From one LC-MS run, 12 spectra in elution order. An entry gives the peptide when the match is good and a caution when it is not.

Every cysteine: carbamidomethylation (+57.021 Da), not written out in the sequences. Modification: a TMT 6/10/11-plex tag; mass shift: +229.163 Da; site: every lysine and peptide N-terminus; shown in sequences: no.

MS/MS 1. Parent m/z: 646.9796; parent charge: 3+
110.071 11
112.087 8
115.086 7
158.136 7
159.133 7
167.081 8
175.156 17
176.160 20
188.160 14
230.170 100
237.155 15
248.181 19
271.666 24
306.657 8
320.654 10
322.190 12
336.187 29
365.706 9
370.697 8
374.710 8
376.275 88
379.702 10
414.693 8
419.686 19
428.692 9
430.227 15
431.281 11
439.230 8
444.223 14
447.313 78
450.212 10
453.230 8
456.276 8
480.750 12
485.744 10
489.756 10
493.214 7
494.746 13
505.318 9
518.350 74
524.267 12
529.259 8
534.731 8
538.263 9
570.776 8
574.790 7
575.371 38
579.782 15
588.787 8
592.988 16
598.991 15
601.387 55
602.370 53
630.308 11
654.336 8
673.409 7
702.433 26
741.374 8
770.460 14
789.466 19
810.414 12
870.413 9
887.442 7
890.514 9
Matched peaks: 376.275 (y1 +K); 447.313 (y2 +A); 518.350 (y3 +A); 237.155 (b2^2 +SR); 320.654 (b3^2 +S(+79.97)); 428.692 (b5^2 +ES); 493.214 (b6^2 +E); 601.387 (y4-CH4SO); 702.433 (y5-CH4SO); 374.710 (y5-H2O^2); 789.466 (y6-CH4SO); 890.514 (y7-CH4SO); 456.276 (b2-NH3); 271.666 (b3-H3PO4^2); 336.187 (b4-H3PO4^2); 379.702 (b5-H3PO4^2); 419.686 (b5-H2O^2); 887.442 (b6-H3PO4); 444.223 (b6-H3PO4^2); 494.746 (b7-H3PO4^2); 534.731 (b7-H2O^2); 538.263 (b8-H3PO4^2); 588.787 (b9-H3PO4^2); 112.087 (Imm-R-NH3); 230.170 (cleaved tag)
Matches: {"SRS(+79.97)ESETSTM(+15.99)AAK": "98%"}
Calculated mass: 1937.9171 Da; Intensity explained: 57%; Source protein: Protein ARK2N (ARK2N, Q96B23)

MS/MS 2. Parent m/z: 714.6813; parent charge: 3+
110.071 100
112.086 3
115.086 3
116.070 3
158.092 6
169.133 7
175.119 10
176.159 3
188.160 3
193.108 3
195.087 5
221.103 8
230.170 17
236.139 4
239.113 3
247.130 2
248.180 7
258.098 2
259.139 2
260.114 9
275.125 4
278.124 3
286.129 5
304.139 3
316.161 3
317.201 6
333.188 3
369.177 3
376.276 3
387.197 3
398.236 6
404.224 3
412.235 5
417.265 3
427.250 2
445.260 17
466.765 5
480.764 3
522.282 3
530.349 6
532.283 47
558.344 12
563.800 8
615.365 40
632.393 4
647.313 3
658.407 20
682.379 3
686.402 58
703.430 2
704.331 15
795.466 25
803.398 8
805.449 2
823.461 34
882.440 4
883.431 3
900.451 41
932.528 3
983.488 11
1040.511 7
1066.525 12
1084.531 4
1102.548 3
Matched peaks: 175.119 (y1 +R); 333.188 (y3 +GT); 404.224 (y4 +A); 532.283 (y6 +GA); 647.313 (y7 +D); 704.331 (y8 +G); 803.398 (y9 +V); 900.451 (y10 +P); 317.201 (b1 +S); 445.260 (b2 +Q); 558.344 (b3 +L); 615.365 (b4 +G); 686.402 (b5 +A); 823.461 (b6 +H); 412.235 (b6^2); 480.764 (b7^2 +H); 158.092 (y1-NH3); 259.139 (y2-NH3); 316.161 (y3-NH3); 387.197 (y4-NH3); 882.440 (y10-H2O); 883.431 (y10-NH3); 983.488 (y11-H3PO4); 1084.531 (y12-H3PO4); 427.250 (b2-H2O); 805.449 (b6-H2O); 522.282 (b8-H2O^2); 417.265 (a2); 530.349 (a3); 658.407 (a5); 795.466 (a6); 221.103 (internal HT-H2O); 239.113 (internal HT); 247.130 (internal HH-CO); 275.125 (internal HH); 369.177 (internal PVGD); 110.071 (Imm-H); 112.086 (Imm-R-NH3); 230.170 (cleaved tag)
Matches: {"SQLGAHHTT(+79.97)PVGDGAAGTR": "75%", "SQLGAHHT(+79.97)TPVGDGAAGTR": "25%"}
The peaks do not settle the modification site.
Source protein: Transmembrane protein 41B (TMEM41B, Q5BJD5)

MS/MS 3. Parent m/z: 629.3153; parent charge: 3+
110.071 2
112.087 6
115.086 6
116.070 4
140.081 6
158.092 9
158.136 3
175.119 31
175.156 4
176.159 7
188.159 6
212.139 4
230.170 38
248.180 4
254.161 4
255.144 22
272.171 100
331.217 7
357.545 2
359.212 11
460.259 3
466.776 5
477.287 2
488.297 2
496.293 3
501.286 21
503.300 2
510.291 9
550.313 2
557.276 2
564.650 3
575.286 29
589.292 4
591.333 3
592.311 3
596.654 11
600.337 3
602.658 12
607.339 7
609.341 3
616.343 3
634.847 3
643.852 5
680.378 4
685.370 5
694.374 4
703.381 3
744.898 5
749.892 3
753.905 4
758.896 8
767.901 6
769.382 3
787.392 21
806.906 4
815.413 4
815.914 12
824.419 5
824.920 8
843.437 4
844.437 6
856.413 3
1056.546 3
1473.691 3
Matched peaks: 175.119 (y1 +R); 272.171 (y2 +P); 589.292 (y5 +STE); 787.392 (y7 +PT); 359.212 (b1 +E); 460.259 (b2 +T); 575.286 (b3 +D); 466.776 (b4^2 +K); 856.413 (b11^2); 158.092 (y1-NH3); 254.161 (y2-H2O); 255.144 (y2-NH3); 769.382 (y7-H2O); 607.339 (y9-H3PO4^2); 557.276 (b3-H2O); 501.286 (b5-H3PO4^2); 600.337 (b7-H3PO4^2); 643.852 (b8-H3PO4^2); 694.374 (b9-H3PO4^2); 758.896 (b10-H3PO4^2); 331.217 (a1); 596.654 (precursor-H3PO4^3); 112.087 (Imm-R-NH3); 230.170 (cleaved tag)
Matches: {"ETDKS(+79.97)PTSTEPR": "99%"}
Calculated mass: 1884.9236 Da; Intensity explained: 67%; Source protein: Centriole, cilia and spindle-associated protein (CCSAP, Q6IQ19)

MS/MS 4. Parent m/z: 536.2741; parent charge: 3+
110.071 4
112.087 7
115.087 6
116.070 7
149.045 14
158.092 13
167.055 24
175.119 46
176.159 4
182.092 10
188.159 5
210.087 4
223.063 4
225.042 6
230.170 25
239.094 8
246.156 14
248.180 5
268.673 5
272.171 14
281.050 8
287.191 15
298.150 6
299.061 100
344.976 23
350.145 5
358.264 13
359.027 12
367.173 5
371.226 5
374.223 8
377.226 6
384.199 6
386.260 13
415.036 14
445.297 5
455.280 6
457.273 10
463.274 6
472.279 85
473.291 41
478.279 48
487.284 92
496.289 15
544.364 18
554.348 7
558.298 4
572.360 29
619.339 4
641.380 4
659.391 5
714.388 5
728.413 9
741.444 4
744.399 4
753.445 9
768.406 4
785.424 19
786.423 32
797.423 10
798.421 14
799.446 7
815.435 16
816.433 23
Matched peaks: 175.119 (y1 +R); 272.171 (y2 +P); 287.191 (b1 +G); 374.223 (b2 +S); 158.092 (y1-NH3); 619.339 (b10-H3PO4^2); 112.087 (Imm-R-NH3); 230.170 (cleaved tag)
Matches: {"GSPVTTREPT(+79.97)PR": "70%", "GSPVT(+79.97)TREPTPR": "5%", "GSPVTT(+79.97)REPTPR": "5%", "GSVPTTREPT(+79.97)PR": "5%"}
Source protein: Nuclear receptor corepressor 2 (NCOR2, Q9Y618)

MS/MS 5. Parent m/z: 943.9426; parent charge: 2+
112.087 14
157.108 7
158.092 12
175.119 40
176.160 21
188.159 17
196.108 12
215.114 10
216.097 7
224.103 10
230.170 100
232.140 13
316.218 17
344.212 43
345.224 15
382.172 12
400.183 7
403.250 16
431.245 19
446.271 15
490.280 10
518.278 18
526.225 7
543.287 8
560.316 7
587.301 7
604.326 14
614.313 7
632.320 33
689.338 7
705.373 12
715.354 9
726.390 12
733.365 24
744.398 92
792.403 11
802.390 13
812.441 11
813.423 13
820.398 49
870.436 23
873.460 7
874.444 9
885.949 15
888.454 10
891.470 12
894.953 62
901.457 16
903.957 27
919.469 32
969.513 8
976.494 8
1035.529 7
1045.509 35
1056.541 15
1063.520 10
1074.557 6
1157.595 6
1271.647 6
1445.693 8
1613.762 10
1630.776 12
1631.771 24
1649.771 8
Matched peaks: 175.119 (y1 +R); 232.140 (y2 +G); 345.224 (y3 +I); 446.271 (y4 +T); 560.316 (y5 +N); 744.398 (y7 +PS); 344.212 (b1 +N); 431.245 (b2 +S); 518.278 (b3 +S); 632.320 (b4 +N); 733.365 (b5 +T); 820.398 (b6 +S); 919.469 (b7 +V); 976.494 (b8 +G); 157.108 (y1-H2O); 158.092 (y1-NH3); 215.114 (y2-NH3); 543.287 (y5-NH3); 726.390 (y7-H2O); 813.423 (y8-H3PO4); 870.436 (y9-H3PO4); 969.513 (y10-H3PO4); 1056.541 (y11-H3PO4); 1157.595 (y12-H3PO4); 1445.693 (y15-H3PO4); 614.313 (b4-H2O); 715.354 (b5-H2O); 802.390 (b6-H2O); 901.457 (b7-H2O); 1045.509 (b9-H3PO4); 316.218 (a1); 403.250 (a2); 490.280 (a3); 604.326 (a4); 705.373 (a5); 792.403 (a6); 891.470 (a7); 894.953 (precursor-H3PO4^2); 216.097 (internal NT); 400.183 (internal PSNT); 112.087 (Imm-R-NH3); 230.170 (cleaved tag)
Matches: {"NSSNTSVGS(+79.97)PSNTIGR": "85%", "NSSNTSVGSPS(+79.97)NTIGR": "15%"}
The peaks do not settle the modification site.
Calculated mass: 1885.8734 Da; Intensity explained: 78%; Source protein: CLIP-associating protein 1 (CLASP1, Q7Z460)

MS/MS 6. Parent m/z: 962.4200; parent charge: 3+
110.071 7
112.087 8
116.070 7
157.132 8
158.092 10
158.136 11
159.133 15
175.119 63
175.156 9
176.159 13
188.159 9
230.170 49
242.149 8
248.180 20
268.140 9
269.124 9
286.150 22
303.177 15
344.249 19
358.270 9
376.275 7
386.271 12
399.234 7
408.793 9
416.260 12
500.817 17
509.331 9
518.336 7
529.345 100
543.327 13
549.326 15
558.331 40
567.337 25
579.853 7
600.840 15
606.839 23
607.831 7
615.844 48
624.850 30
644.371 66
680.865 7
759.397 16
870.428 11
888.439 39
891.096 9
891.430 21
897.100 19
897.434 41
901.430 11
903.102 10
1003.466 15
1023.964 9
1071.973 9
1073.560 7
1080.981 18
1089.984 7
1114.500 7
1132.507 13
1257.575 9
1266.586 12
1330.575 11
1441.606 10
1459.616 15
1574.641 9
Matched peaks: 175.119 (y1 +R); 303.177 (y2 +Q); 416.260 (y3 +L); 529.345 (y4 +L); 644.371 (y5 +D); 759.397 (y6 +D); 888.439 (y7 +E); 1003.466 (y8 +D); 1132.507 (y9 +E); 386.271 (b1 +R); 158.092 (y1-NH3); 286.150 (y2-NH3); 399.234 (y3-NH3); 870.428 (y7-H2O); 1114.500 (y9-H2O); 1330.575 (y11-H3PO4); 1459.616 (y12-H3PO4); 1574.641 (y13-H3PO4); 500.817 (b5-H3PO4^2); 558.331 (b6-H3PO4^2); 615.844 (b7-H3PO4^2); 242.149 (internal LQ); 112.087 (Imm-R-NH3); 230.170 (cleaved tag)
Matches: {"RKTSS(+79.97)DDES(+79.97)EEDEDDLLQR": "75%", "RKTS(+79.97)SDDES(+79.97)EEDEDDLLQR": "15%", "RKT(+79.97)SSDDES(+79.97)EEDEDDLLQR": "10%"}
The peaks do not settle the modification site.
Source protein: U3 small nucleolar RNA-associated protein 18 homolog (UTP18, Q9Y5J1)

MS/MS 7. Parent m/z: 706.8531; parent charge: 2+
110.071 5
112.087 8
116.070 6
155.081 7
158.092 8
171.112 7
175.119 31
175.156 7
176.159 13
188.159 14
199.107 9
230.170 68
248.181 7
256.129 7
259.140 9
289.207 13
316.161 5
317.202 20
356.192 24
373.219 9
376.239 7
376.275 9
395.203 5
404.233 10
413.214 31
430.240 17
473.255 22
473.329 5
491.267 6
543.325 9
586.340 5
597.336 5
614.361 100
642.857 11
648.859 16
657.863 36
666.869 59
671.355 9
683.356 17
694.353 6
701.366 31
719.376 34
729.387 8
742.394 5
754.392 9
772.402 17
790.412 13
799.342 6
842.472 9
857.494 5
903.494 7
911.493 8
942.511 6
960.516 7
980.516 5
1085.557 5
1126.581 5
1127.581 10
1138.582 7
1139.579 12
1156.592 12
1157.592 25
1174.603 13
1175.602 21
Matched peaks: 175.119 (y1 +R); 373.219 (y3 +PT); 430.240 (y4 +G); 543.325 (y5 +L); 614.361 (y6 +A); 729.387 (y7 +D); 842.472 (y8 +L); 317.202 (b1 +S); 404.233 (b2 +S); 799.342 (b5 +S(+79.97)LD); 158.092 (y1-NH3); 259.140 (y2-NH3); 356.192 (y3-NH3); 413.214 (y4-NH3); 597.336 (y6-NH3); 911.493 (y9-H3PO4); 473.255 (b3-H3PO4); 586.340 (b4-H3PO4); 701.366 (b5-H3PO4); 772.402 (b6-H3PO4); 942.511 (b8-H3PO4); 289.207 (a1); 376.239 (a2); 657.863 (precursor-H3PO4^2); 155.081 (internal GP); 171.112 (internal LG); 199.107 (internal PT); 256.129 (internal GPT); 112.087 (Imm-R-NH3); 230.170 (cleaved tag)
Matches: {"SSS(+79.97)LDALGPTR": "98%"}
Calculated mass: 1411.6911 Da; Intensity explained: 58%; Source protein: Uncharacterized protein C1orf198 (C1orf198, Q9H425)

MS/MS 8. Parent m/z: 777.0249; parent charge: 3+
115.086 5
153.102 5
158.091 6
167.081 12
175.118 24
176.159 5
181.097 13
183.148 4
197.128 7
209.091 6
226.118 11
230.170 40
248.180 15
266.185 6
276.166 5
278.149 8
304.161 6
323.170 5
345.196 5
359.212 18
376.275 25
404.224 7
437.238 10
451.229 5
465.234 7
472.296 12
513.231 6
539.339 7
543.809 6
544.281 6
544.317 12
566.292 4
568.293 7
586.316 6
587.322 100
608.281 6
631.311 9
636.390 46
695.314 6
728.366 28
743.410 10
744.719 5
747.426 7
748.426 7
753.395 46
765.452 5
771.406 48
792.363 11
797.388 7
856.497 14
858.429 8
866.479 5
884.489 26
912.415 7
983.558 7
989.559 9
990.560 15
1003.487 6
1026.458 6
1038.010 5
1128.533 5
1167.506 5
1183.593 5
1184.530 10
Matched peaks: 175.118 (y1 +R); 276.166 (y2 +T); 404.224 (y3 +Q); 608.281 (y5 +GM(+15.99)); 695.314 (y6 +S); 792.363 (y7 +P); 359.212 (b1 +E); 472.296 (b2 +L); 587.322 (b3 +D); 771.406 (b5 +PS); 884.489 (b6 +L); 983.558 (b7 +V); 158.091 (y1-NH3); 544.281 (y5-CH4SO); 631.311 (y6-CH4SO); 728.366 (y7-CH4SO); 753.395 (b5-H2O); 866.479 (b6-H2O); 743.410 (a5); 856.497 (a6); 230.170 (cleaved tag)
Matches: {"ELDPSLVSANDS(+79.97)PSGM(+15.99)QTR": "85%", "ELDPSLVS(+79.97)ANDSPSGM(+15.99)QTR": "10%"}
The peaks do not settle the modification site.
Calculated mass: 2328.0508 Da; Intensity explained: 54%; Source protein: Telomere-associated protein RIF1 (RIF1, Q5UIP0)

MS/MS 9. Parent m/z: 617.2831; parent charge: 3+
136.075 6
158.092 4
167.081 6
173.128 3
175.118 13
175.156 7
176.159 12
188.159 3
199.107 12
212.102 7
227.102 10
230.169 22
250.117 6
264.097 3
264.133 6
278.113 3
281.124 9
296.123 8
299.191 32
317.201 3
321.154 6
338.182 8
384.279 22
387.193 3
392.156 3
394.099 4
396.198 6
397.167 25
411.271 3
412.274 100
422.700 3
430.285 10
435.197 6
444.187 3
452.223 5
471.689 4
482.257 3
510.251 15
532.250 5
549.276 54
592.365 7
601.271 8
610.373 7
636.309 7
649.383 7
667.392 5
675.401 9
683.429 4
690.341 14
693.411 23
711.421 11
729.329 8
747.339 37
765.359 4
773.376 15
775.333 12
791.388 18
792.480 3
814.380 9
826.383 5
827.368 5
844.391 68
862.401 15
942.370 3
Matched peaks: 175.118 (y1 +R); 338.182 (y2 +Y); 452.223 (y3 +N); 549.276 (y4 +P); 942.370 (y7 +PES(+79.97)); 471.689 (y7^2); 397.167 (b1 +S(+79.97)); 510.251 (b2 +L); 158.092 (y1-NH3); 321.154 (y2-NH3); 435.197 (y3-NH3); 532.250 (y4-NH3); 747.339 (y6-H3PO4); 844.391 (y7-H3PO4); 422.700 (y7-H3PO4^2); 412.274 (b2-H3PO4); 610.373 (b4-H3PO4); 690.341 (b4-H2O); 711.421 (b5-H3PO4); 791.388 (b5-H2O); 482.257 (a2); 199.107 (internal PT); 212.102 (internal PN); 227.102 (internal PE); 250.117 (internal NY-CO); 278.113 (internal NY); 394.099 (internal PES(+79.97)); 136.075 (Imm-Y); 230.169 (cleaved tag)
Matches: {"S(+79.97)LPTTVPES(+79.97)PNYR": "80%", "S(+79.97)LPTT(+79.97)VPESPNYR": "15%"}
The peaks do not settle the modification site.
Source protein: La-related protein 1 (LARP1, Q6PKG0)

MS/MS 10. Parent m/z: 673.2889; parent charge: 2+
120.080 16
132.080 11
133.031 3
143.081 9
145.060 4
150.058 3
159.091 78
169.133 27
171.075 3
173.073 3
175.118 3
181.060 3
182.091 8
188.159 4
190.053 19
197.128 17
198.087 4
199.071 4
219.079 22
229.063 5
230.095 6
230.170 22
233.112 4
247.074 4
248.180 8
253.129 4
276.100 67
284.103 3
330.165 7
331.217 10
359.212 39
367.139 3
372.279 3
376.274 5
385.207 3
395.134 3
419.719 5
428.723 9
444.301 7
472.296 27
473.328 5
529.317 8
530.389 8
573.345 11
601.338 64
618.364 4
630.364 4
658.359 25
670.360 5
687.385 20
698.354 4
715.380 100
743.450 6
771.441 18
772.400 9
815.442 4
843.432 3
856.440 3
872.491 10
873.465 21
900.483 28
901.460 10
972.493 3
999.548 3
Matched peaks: 150.058 (y1 +M); 359.212 (b1 +E); 472.296 (b2 +L); 601.338 (b3 +E); 715.380 (b4 +N); 901.460 (b5 +W); 972.493 (b6 +A); 219.079 (y2-H3PO4); 276.100 (y3-H3PO4); 698.354 (b4-NH3); 331.217 (a1); 444.301 (a2); 573.345 (a3); 687.385 (a4); 873.465 (a5); 159.091 (Imm-W); 230.170 (cleaved tag)
Matches: {"ELENWAGS(+79.97)M": "99%"}
Calculated mass: 1344.5624 Da; Intensity explained: 59%; Source protein: Charged multivesicular body protein 4b (CHMP4B, Q9H444)

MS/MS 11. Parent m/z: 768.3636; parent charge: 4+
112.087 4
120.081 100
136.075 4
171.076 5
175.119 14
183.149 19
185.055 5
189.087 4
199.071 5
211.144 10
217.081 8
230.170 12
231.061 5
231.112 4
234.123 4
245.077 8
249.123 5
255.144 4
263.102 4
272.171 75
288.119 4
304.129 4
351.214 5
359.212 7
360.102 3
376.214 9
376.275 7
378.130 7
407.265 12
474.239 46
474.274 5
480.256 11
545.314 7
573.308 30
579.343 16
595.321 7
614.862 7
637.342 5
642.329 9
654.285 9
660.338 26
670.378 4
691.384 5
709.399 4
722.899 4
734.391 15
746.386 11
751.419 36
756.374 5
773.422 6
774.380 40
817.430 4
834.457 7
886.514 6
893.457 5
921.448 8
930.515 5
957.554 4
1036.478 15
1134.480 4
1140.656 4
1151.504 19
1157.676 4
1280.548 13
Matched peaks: 175.119 (y1 +R); 272.171 (y2 +P); 751.419 (y6); 376.214 (y6^2); 359.212 (b1 +E); 474.239 (b2 +D); 573.308 (b3 +V); 660.338 (b4 +S); 774.380 (b5 +N); 921.448 (b6 +F); 1036.478 (b7 +D); 1151.504 (b8 +D); 1280.548 (b9 +E); 255.144 (y2-NH3); 637.342 (y5-NH3); 734.391 (y6-NH3); 834.457 (y7-H3PO4); 474.274 (y8-H3PO4^2); 1157.676 (y10-H3PO4); 579.343 (y10-H3PO4^2); 614.862 (y11-H3PO4^2); 722.899 (y13-H3PO4^2); 773.422 (y14-H3PO4^2); 642.329 (b4-H2O); 756.374 (b5-H2O); 1134.480 (b8-NH3); 545.314 (a3); 746.386 (a5); 893.457 (a6); 171.076 (internal TS-H2O); 183.149 (internal PI-CO); 189.087 (internal TS); 199.071 (internal SE-H2O); 211.144 (internal PI); 217.081 (internal SE); 231.061 (internal DD); 231.112 (internal FT-H2O); 245.077 (internal DE); 249.123 (internal FT); 263.102 (internal FD); 288.119 (internal SEA); 351.214 (internal PPR); 360.102 (internal DDE); 378.130 (internal FDD); 480.256 (internal PPRE); 112.087 (Imm-R-NH3); 120.081 (Imm-F); 230.170 (cleaved tag)
Matches: {"EDVSNFDDEFTSEAPILT(+79.97)PPREPR": "99%"}
Calculated mass: 3069.4171 Da; Intensity explained: 89%; Source protein: Serine/threonine-protein kinase N2 (PKN2, Q16513)

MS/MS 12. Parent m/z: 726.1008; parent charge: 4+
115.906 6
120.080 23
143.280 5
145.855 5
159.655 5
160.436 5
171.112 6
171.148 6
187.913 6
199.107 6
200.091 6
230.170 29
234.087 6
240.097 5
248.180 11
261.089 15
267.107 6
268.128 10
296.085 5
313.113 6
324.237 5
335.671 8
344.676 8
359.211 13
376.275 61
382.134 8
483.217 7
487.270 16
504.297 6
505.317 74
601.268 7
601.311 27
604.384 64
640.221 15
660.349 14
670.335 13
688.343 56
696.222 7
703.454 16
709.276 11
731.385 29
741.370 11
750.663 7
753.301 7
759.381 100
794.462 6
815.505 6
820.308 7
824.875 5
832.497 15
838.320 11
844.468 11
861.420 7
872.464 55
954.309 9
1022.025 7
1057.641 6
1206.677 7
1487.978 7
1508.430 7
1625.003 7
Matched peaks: 376.275 (y1 +K); 505.317 (y2 +E); 604.384 (y3 +V); 703.454 (y4 +V); 832.497 (y5 +E); 359.211 (b1 +E); 487.270 (b2 +Q); 601.311 (b3 +N); 688.343 (b4 +S); 759.381 (b5 +A); 872.464 (b6 +L); 670.335 (b4-H2O); 741.370 (b5-H2O); 660.349 (a4); 731.385 (a5); 844.468 (a6); 171.112 (internal PT-CO); 199.107 (internal PT); 261.089 (internal ME); 696.222 (internal PTS(+79.97)SQD); 230.170 (cleaved tag)
Matches: {"EQNSALPTS(+79.97)SQDEELMEVVEK": "40%", "EQNSALPTSS(+79.97)QDEELMEVVEK": "35%", "EQNSALPT(+79.97)SSQDEELMEVVEK": "25%"}
The peaks do not settle the modification site.
Source protein: Serine/arginine repetitive matrix protein 2 (SRRM2, Q9UQ35)

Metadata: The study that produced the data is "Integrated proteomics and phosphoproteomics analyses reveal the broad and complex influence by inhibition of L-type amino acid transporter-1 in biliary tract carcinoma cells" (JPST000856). Sample from Homo sapiens. The sample: strain: KKU-213; material: biliary tract cancer cells; extract: IMAC phosphopeptide enrichment. Enzymatic digestion was performed using trypsin. Instrument: Q Exactive.